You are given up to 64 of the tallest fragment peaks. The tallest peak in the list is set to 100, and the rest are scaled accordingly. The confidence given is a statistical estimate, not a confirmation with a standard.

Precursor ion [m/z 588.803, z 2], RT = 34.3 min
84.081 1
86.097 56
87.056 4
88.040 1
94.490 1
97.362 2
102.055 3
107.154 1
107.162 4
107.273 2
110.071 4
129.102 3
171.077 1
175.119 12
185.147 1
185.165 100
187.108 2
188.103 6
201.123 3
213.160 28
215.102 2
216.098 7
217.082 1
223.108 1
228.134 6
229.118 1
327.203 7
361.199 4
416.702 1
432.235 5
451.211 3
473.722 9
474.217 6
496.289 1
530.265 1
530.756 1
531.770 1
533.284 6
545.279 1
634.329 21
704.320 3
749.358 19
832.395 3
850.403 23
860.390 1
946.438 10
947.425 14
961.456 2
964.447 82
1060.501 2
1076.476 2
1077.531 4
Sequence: VINTDTTAWR - 0.99
Explained intensity: 90% | Protein match: DUF481 domain-containing protein (Pden_1551, A1B2A7) | Position in protein: 189-198 | Precursor neutral mass: 1175.591 Da | Order not shown by the fragments: none
Interpreted peaks:
mz,ion
86.097,immonium L/I
87.056,immonium N
88.040,immonium D
175.119,y1
185.165,a2
188.103,NT-28 internal
213.160,b2
216.098,NT internal
217.082,TD internal
228.134,IN internal
327.203,b3
361.199,y2
416.702,y7-18^2
432.235,y3
473.722,y8-18^2
474.217,y8-17^2
530.265,y9-18^2
530.756,y9-17^2
533.284,y4
634.329,y5
749.358,y6
832.395,y7-18
850.403,y7
946.438,y8-18
947.425,y8-17
964.447,y8
1060.501,y9-17
1077.531,y9

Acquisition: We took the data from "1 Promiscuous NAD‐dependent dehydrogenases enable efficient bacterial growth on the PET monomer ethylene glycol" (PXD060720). The sample was obtained from Paracoccus denitrificans SD1. Experimental condition: material: cells. Digestion protease: trypsin. Setup: Orbitrap Exploris 480, HCD.